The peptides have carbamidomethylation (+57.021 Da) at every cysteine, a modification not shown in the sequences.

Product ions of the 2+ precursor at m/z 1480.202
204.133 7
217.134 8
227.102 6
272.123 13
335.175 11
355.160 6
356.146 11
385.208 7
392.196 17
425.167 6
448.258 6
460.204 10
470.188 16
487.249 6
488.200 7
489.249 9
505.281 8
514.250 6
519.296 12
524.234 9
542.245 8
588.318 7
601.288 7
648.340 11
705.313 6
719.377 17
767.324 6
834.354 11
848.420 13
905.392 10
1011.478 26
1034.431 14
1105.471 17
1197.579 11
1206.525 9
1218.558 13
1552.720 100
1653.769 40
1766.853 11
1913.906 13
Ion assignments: {"204.13": "y_2+", "335.18": "y_3+", "448.26": "y_4+", "519.30": "y_5+", "648.34": "y_6+", "719.38": "y_7+", "848.42": "y_8+", "1011.48": "y_9+", "1197.58": "y_11+", "1552.72": "y_14+", "1653.77": "y_15+", "1766.85": "y_16+", "1913.91": "y_17+", "488.20": "b_5+", "601.29": "b_6+", "470.19": "b_5-H2O+", "460.20": "a_5+", "227.10": "PE internal", "272.12": "N(deam)GV internal", "356.15": "PEE internal", "385.21": "N(deam)GVI internal", "392.20": "PFF internal", "505.28": "PFFL internal", "542.25": "PEESV internal", "705.31": "PEESVY internal"}
Sequence: SEN(deam)GVISNPFFLTPEESVYEAEALMGK
Match confidence: 90%
Molecular formula: C132H199N29O46S; Bonds covered: 15 of 26; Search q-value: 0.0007; Measured neutral mass: 2958.389 Da; Order not fixed by the main ion series: S1-V5, S7-F10, P14-E16, S17-V18, G26-K27

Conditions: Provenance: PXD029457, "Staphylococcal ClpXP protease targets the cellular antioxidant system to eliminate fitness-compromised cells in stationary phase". Species sampled: Staphylococcus aureus. For digestion, trypsin was used. The instrument used was Orbitrap Fusion Lumos.